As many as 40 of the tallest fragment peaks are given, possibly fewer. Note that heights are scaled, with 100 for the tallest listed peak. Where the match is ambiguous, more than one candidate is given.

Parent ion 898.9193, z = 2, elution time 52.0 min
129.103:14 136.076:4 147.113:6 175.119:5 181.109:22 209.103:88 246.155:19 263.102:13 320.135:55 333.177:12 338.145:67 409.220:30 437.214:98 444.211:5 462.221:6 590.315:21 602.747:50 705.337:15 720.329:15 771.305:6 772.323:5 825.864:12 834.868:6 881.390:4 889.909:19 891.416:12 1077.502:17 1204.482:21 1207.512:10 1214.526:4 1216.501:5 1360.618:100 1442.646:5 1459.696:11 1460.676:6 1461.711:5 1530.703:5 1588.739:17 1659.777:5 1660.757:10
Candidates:
1. HAEVPADWWDKEADK, 0.99
Modifications: none; Elemental formula: C81H113N21O26; Precursor mass error: +4.2 ppm; Bond coverage: 11 of 14; From protein: Chromodomain-helicase-DNA-binding protein 7 (CHD7, Q9P2D1); Residues: 1778-1792; Order not shown by the fragments: P5-D7, A13-D14
Identified fragments: 147.11 [y1], 333.18 [y3], 462.22 [y4], 590.32 [y5], 705.34 [y6], 891.42 [y7], 1077.50 [y8], 1360.62 [y11], 1459.70 [y12], 1588.74 [y13], 1659.78 [y14], 209.10 [b2], 338.15 [b3], 437.21 [b4], 720.33 [b7], 1207.51 [b10], 825.86 [b14(2+)], 129.10 [y1-H2O], 444.21 [y4-H2O], 1442.65 [y12-NH3], 320.14 [b3-H2O], 181.11 [a2], 409.22 [a4], 889.91 [prec-H2O(2+)], 771.31 [int. PADWWD]

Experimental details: The sample analysed here came from Homo sapiens. Experimental condition: strain: LoVo. Fragmentation method: HCD.